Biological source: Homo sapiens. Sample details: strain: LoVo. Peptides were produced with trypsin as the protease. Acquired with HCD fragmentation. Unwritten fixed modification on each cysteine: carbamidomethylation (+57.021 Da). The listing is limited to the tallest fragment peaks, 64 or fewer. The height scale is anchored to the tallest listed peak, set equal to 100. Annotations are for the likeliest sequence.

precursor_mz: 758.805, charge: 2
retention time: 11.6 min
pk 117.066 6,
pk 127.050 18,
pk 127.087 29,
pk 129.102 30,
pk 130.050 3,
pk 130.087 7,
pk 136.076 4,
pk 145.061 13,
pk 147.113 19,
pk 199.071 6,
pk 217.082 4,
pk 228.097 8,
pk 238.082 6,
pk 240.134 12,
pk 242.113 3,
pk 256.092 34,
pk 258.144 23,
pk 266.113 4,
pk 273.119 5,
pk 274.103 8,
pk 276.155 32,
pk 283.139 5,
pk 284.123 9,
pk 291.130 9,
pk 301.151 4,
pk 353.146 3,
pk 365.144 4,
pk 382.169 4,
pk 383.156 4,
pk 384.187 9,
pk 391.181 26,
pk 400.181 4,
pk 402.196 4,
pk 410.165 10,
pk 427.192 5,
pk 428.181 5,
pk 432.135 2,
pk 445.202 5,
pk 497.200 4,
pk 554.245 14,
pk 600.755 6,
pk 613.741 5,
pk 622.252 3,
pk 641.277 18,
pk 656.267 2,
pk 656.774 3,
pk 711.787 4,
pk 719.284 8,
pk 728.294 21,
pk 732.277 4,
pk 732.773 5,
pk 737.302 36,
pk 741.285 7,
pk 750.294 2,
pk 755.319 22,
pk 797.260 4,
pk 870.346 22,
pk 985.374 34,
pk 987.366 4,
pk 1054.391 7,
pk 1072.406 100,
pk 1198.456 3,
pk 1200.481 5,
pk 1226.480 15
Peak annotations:
m/z 147.113: y1 +K
m/z 276.155: y2 +E
m/z 391.181: y3 +D
m/z 554.245: y4 +Y
m/z 641.277: y5 +S
m/z 755.319: y6 +N
m/z 870.346: y7 +D
m/z 985.374: y8 +D
m/z 1072.406: y9 +S
m/z 622.252: y10++ +K[Carbamyl]
m/z 145.061: b2 +GS
m/z 274.103: b3 +E
m/z 445.202: b4 +K[Carbamyl]
m/z 129.102: y1-H2O
m/z 130.087: y1-NH3
m/z 258.144: y2-H2O
m/z 737.302: y6-H2O
m/z 1054.391: y9-H2O
m/z 1226.480: y10-NH3
m/z 613.741: y10-NH3++
m/z 127.050: b2-H2O
m/z 256.092: b3-H2O
m/z 427.192: b4-H2O
m/z 428.181: b4-NH3
m/z 117.066: a2
m/z 750.294: p-NH3++
m/z 199.071: int(SE-H2O)
m/z 217.082: int(SE)
m/z 283.139: int(EK[Carbamyl]-H2O)
m/z 301.151: int(EK[Carbamyl])
m/z 365.144: int(NSY)
m/z 432.135: int(SDDN)
m/z 136.076: immonium Y
Peptide call: GSEK[Carbamyl]SDDNSYDEK (0.70) or [Carbamyl]-GSEKSDDNSYDEK (0.30)
From protein: Serine--tRNA ligase, cytoplasmic (SARS1, P49591) | Position in protein: 254-266 | Organism: Homo sapiens